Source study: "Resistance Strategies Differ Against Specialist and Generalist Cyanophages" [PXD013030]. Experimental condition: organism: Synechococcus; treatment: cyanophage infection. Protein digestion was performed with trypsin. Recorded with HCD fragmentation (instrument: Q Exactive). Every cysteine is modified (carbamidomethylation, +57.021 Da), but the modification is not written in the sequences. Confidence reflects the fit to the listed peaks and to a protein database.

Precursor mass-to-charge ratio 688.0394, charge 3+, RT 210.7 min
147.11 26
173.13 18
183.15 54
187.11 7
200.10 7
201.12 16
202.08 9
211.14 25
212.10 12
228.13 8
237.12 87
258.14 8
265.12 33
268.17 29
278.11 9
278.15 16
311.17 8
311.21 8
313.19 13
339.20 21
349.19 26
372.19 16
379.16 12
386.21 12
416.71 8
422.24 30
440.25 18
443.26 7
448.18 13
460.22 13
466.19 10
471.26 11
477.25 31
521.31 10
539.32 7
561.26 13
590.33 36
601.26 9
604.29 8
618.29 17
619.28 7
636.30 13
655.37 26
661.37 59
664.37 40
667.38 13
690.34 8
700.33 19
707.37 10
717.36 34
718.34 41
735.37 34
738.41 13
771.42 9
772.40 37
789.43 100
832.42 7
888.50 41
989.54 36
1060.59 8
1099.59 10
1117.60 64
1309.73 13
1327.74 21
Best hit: TYNSLGVPIGATVQAIQAMK
Confidence: secure, 99%
Next best: none found
Modifications: none; Molecular formula: C91H152N24O28S; Theoretical neutral mass: 2061.0929 Da; Mass error: +1.7 ppm; Backbone bonds with an ion: 17 of 19; Observed mass: 2061.096 Da; Termini: one end was not made by the enzyme
Fragment assignments: 789.43 [y7], 237.12 [a2], 1117.60 [y11], 661.37 [y6], 183.15 [internal PI-28], 888.50 [y8], 718.34 [b7-17], 664.37 [y13^2], 772.40 [y7-17], 989.54 [y9], 590.33 [y5], 735.37 [b7], 717.36 [b7-18], 265.12 [b2], 477.25 [y4], 268.17 [internal PIG], 147.11 [y1], 655.37 [y13-18^2], 349.19 [y3], 211.14 [internal PI], 339.20 [internal PIGA], 1327.74 [y13], 440.25 [internal PIGAT], 173.13 [internal SL-28], 618.29 [b6-18], 278.15 [y2], 372.19 [internal NSLG], 201.12 [internal SL], 636.30 [b6], 561.26 [b5-18], 460.22 [y4-17], 1309.73 [y13-18], 448.18 [b4-18], 313.19 [internal QAI], 379.16 [b3], 1099.59 [y11-18], 707.37 [a7], 466.19 [b4], 202.08 [internal NS], 278.11 [internal YN], 258.14 [internal SLG], 1060.59 [y10], 228.13 [internal VQ], 832.42 [b8], 539.32 [internal PIGATV], 200.10 [internal QA]